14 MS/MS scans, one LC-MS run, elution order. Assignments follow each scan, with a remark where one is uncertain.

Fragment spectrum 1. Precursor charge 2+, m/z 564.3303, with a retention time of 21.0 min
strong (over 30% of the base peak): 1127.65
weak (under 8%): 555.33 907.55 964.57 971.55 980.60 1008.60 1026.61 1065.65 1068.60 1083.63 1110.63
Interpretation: RPRPVVTTTT
Confidence in the match: 90%
Molecular formula: C48H86N16O15 | Intensity explained: 84%
Peaks accounted for:
555.33,p-H2O^2
907.55,b8
971.55,y9
980.60,a9
1008.60,b9
1127.65,p

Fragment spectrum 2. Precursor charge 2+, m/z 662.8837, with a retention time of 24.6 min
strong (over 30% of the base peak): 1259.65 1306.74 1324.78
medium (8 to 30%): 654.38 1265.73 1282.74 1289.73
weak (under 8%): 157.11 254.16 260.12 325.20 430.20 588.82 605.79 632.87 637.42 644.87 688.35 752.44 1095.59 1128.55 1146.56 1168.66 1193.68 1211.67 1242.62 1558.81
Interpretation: RPYRDRVIHL
Confidence in the match: 90%
Molecular formula: C59H97N21O14 | Intensity explained: 7%
Peaks accounted for:
254.16,b2
588.82,b9-NH3^2
637.42,y5
654.38,p-NH3^2
688.35,b5
752.44,y6
1168.66,y9

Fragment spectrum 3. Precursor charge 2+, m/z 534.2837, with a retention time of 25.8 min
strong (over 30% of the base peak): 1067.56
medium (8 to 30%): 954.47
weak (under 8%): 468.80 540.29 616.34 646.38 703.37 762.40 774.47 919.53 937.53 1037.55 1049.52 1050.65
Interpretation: (pyro)-QPRSPGRSSL
Confidence in the match: 90%
Molecular formula: C44H74N16O15 | Intensity explained: 79%
Peaks accounted for:
616.34,y6
703.37,y7
762.40,b7
1067.56,p

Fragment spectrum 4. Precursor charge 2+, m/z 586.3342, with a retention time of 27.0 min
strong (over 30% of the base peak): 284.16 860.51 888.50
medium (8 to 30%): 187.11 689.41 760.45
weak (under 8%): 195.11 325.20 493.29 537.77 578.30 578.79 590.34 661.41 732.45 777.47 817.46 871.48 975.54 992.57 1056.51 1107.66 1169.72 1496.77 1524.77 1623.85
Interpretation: APRPAPVAQPPA
Confidence in the match: 99%
Molecular formula: C53H86N16O14 | Intensity explained: 87%
Peaks accounted for:
187.11,y2
195.11,int. PP
284.16,y3
325.20,b3
493.29,b5
590.34,b6
661.41,a7
689.41,b7
732.45,a8
760.45,b8
860.51,a9
871.48,b9-NH3
888.50,b9

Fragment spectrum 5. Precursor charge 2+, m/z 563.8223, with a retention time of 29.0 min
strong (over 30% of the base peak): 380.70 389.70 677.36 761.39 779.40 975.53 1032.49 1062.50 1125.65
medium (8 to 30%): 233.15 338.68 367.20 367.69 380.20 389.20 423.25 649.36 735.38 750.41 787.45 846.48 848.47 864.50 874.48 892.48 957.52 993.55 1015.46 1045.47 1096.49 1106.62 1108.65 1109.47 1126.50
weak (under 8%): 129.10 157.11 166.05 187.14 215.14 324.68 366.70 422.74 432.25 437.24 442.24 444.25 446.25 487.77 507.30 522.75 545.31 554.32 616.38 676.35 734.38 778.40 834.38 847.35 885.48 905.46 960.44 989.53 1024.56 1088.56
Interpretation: NPKPASPRFL
Confidence in the match: 90%
Molecular formula: C52H83N15O13 | Intensity explained: 4%
Peaks accounted for:
437.24,b4
787.45,y7
848.47,b8

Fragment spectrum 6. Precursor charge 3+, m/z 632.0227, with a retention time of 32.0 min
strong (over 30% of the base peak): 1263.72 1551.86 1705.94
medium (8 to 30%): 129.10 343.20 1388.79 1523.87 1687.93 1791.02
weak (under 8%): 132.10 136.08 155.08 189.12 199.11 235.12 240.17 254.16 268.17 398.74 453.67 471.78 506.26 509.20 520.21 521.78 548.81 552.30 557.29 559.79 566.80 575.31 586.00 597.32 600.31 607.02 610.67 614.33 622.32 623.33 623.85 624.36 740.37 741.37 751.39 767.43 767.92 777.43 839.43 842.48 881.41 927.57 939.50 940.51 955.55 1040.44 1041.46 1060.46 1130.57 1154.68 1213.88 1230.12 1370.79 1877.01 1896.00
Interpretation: EEKRVTVIKAPHYPGIG
Confidence in the match: 90%
Molecular formula: C86H140N24O24 | Intensity explained: 44%
Peaks accounted for:
136.08,Imm-Y
189.12,y2
268.17,int. PGI
343.20,y4
506.26,y5
740.37,y7
767.43,b13-H2O^2
767.92,b13-NH3^2
842.48,b7
939.50,y9
955.55,b8
1154.68,b10
1370.79,b12-H2O
1388.79,b12
1523.87,a13
1551.86,b13
1687.93,b15-H2O
1705.94,b15

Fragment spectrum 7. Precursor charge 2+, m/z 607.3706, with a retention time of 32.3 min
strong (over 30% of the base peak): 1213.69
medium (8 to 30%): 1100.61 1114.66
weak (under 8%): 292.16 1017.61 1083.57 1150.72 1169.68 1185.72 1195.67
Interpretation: VPSVNRLKSTL
Confidence in the match: 60%
Peaks accounted for:
1017.61,y9
1114.66,y10

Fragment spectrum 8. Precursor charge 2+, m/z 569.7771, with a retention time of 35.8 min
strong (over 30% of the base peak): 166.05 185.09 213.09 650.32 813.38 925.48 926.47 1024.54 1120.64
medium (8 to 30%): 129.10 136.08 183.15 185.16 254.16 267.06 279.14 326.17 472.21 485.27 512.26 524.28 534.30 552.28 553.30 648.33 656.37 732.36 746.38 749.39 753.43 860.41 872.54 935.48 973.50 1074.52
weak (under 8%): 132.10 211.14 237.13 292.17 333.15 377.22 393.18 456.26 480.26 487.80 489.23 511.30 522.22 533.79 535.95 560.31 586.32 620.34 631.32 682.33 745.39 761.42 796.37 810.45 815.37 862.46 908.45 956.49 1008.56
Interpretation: DPLYKENIM(ox)
Confidence in the match: 50%
Not ruled out: DPIYKENIM(ox) 50%
Leucine and isoleucine cannot be told apart here.
Peaks accounted for, taking the likeliest candidate:
136.08,Imm-Y
166.05,y1
183.15,int. PL-CO
185.09,a2
211.14,int. PL
213.09,b2
279.14,y2
292.17,int. YK
326.17,b3
393.18,y3
480.26,y8-CH4SO^2
485.27,int. KENI
489.23,b4
512.26,y8^2
522.22,y4
534.30,int. LYKE
586.32,y5-CH4SO
650.32,y5
746.38,b6
749.39,y6-CH4SO
813.38,y6
860.41,b7
862.46,y7-CH4SO
908.45,y7-H2O
926.47,y7
973.50,b8

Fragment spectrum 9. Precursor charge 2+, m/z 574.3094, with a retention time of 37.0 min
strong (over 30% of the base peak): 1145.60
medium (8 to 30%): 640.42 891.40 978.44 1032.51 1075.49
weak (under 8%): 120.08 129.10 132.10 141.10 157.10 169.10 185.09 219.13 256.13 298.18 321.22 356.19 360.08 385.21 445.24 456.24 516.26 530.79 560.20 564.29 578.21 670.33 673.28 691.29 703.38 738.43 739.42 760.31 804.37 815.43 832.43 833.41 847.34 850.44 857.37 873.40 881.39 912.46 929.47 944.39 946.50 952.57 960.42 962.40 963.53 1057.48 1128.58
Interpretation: SPLFKGGQNSL
Confidence in the match: 90%
Molecular formula: C51H82N14O16 | Intensity explained: 13%
Peaks accounted for:
120.08,Imm-F
132.10,y1
157.10,a2
185.09,b2
219.13,y2
298.18,b3
445.24,b4
456.24,b9-H2O^2
530.79,y10^2
703.38,y7
815.43,b8
832.43,y8-H2O
833.41,y8-NH3
850.44,y8
912.46,b9-NH3
929.47,b9
946.50,y9-NH3
963.53,y9

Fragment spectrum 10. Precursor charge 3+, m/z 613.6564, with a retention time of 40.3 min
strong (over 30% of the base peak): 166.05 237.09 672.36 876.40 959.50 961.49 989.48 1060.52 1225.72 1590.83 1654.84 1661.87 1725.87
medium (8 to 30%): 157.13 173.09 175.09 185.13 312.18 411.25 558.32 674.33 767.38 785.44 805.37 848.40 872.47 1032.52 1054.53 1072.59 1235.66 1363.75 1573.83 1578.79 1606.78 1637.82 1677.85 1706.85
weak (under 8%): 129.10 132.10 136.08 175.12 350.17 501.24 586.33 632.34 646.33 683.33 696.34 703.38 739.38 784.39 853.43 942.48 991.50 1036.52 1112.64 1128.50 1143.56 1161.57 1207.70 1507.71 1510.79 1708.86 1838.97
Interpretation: IASGM(ox)KYLSSLNFVHR
Confidence in the match: 99%
Molecular formula: C82H131N23O23S | Intensity explained: 42%
Peaks accounted for:
136.08,Imm-Y
157.13,a2
175.12,y1
185.13,b2
312.18,y2
411.25,y3
558.32,y4
672.36,y5
703.38,b7-CH4SO
739.38,a7
767.38,b7
785.44,y6
872.47,y7
942.48,y8-NH3
959.50,y8
1036.52,b10-H2O
1054.53,b10
1072.59,y9
1235.66,y10
1363.75,y11
1510.79,y12
1590.83,y14-CH4SO
1637.82,y14-NH3
1654.84,y14
1661.87,y15-CH4SO
1708.86,y15-NH3
1725.87,y15
1838.97,p

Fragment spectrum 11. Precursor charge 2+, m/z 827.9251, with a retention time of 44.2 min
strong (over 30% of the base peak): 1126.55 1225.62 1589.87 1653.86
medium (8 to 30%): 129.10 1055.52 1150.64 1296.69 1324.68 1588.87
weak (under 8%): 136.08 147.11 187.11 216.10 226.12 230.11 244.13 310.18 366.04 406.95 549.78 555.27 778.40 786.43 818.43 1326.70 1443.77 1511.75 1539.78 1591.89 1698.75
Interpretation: NEEEIRANVAVVSGAP
Confidence in the match: 90%
Molecular formula: C69H115N21O26 | Intensity explained: 45%
Peaks accounted for:
187.11,y2
216.10,a2
226.12,y3-H2O
244.13,y3
555.27,b10-NH3^2
1055.52,b9
1126.55,b10
1225.62,b11
1296.69,a12
1324.68,b12
1539.78,b15

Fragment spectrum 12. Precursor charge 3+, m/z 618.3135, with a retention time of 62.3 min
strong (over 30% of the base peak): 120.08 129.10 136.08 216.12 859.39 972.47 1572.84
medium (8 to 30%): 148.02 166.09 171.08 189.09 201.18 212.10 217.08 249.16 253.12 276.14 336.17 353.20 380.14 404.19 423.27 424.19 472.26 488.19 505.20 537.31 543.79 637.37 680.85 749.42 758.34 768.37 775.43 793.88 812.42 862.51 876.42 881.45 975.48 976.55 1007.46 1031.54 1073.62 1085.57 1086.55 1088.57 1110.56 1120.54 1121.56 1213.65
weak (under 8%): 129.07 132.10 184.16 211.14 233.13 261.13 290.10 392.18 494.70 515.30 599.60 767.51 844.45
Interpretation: TDYLM(ox)KILTERGYSF
Confidence in the match: 99%
Molecular formula: C84H129N19O26S | Intensity explained: 46%
Peaks accounted for:
120.08,Imm-F
136.08,Imm-Y
166.09,y1
189.09,a2
217.08,b2
253.12,y2
261.13,int. LM(ox)
276.14,int. M(ox)K
380.14,b3
392.18,int. DYL
424.19,int. YLM(ox)
680.85,y11^2
758.34,y6
768.37,b6
859.39,y7
876.42,y14^2
881.45,b7
972.47,y8
1085.57,y9
1213.65,y10
1572.84,y13-CH4SO

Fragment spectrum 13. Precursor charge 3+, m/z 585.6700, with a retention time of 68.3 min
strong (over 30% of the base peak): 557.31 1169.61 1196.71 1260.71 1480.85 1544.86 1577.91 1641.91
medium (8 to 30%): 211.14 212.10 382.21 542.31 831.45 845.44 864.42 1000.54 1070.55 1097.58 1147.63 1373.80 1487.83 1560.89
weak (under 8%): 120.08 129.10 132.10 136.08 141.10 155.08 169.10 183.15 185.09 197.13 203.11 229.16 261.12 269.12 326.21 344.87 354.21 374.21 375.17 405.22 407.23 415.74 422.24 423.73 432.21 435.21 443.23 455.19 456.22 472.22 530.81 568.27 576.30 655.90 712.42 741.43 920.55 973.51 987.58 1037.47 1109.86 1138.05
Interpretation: LPGNIISALLM(ox)DRIGR
Confidence in the match: 90%
Molecular formula: C76H135N23O22S | Intensity explained: 49%
Peaks accounted for:
183.15,a2
211.14,b2
269.12,int. PGN
354.21,a4
374.21,int. LLM(ox)
382.21,b4
530.81,y9^2
1147.63,y10
1196.71,y11-CH4SO
1260.71,y11
1373.80,y12
1480.85,y14-CH4SO
1487.83,y13
1544.86,y14
1577.91,y15-CH4SO
1641.91,y15

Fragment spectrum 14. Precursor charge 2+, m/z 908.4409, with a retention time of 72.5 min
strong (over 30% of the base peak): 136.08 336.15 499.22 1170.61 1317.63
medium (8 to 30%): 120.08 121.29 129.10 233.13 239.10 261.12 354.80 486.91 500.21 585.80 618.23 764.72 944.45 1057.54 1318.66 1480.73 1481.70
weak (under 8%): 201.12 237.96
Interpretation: IDLHSYSQLLM(ox)YPYG
Confidence in the match: 90%
Molecular formula: C84H122N18O25S | Intensity explained: 75%
Peaks accounted for:
136.08,Imm-Y
201.12,a2
233.13,int. LM(ox)-CO
239.10,y2
261.12,int. LM(ox)
336.15,y3
499.22,y4
585.80,b10^2
944.45,b8
1057.54,b9
1170.61,b10
1317.63,b11
1480.73,b12

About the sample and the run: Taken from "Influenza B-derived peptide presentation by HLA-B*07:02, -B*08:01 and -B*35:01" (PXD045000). Biological source: Homo sapiens. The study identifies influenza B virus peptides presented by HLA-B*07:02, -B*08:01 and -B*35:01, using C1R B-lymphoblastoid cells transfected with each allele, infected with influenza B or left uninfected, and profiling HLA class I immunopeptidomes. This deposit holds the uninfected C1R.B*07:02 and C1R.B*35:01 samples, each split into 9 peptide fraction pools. Cryomilled cell lysis, HLA-I immunoaffinity purification with W6/32, acid elution, RP-HPLC fractionation pooled into 9 pools, iRT peptides spiked; DDA LC-MS/MS on Q Exactive Plus. The experiment did not involve protease digestion of the sample.